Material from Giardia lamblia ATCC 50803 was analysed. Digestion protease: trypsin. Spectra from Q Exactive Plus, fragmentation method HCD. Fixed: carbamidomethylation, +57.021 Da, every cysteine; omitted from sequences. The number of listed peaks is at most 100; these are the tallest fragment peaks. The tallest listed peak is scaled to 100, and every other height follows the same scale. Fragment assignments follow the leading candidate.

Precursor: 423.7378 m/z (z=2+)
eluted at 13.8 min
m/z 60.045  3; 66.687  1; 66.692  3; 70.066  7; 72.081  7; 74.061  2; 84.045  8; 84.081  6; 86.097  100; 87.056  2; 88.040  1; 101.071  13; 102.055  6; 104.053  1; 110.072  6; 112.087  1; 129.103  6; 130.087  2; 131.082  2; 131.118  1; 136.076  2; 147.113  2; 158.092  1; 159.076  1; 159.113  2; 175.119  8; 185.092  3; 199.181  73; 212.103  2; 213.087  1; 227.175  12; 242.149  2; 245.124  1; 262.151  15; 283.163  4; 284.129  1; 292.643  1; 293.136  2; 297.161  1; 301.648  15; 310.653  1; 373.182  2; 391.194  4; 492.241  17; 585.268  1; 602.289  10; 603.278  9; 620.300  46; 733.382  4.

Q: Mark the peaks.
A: 175.119 = y_1, 262.151 = y_2, 391.194 = y_3, 492.241 = y_4, 620.300 = y_5, 310.653 = y_5++, 733.382 = y_6, 227.175 = b_2, 158.092 = y_1-NH3, 245.124 = y_2-NH3, 373.182 = y_3-H2O, 602.289 = y_5-H2O, 603.278 = y_5-NH3, 301.648 = y_5-H2O++, 199.181 = a_2, 242.149 = internal-IQ, 60.045 = immonium S, 74.061 = immonium T, 84.045 = immonium E-H2O, 86.097 = immonium L/I, 101.071 = immonium Q, 102.055 = immonium E, 112.087 = immonium R-NH3

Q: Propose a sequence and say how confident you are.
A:
1. LIQTESR (99%)

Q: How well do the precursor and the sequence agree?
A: The mass error is +0.4 ppm, as the calculated m/z is 423.7376.

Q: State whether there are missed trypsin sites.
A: No site was missed.

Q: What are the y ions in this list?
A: y1, y2, y3, y4, y5 and y6.

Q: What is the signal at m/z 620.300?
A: Identity of m/z 620.300: y_5 - the last 5 residues (QTESR), charge 1+.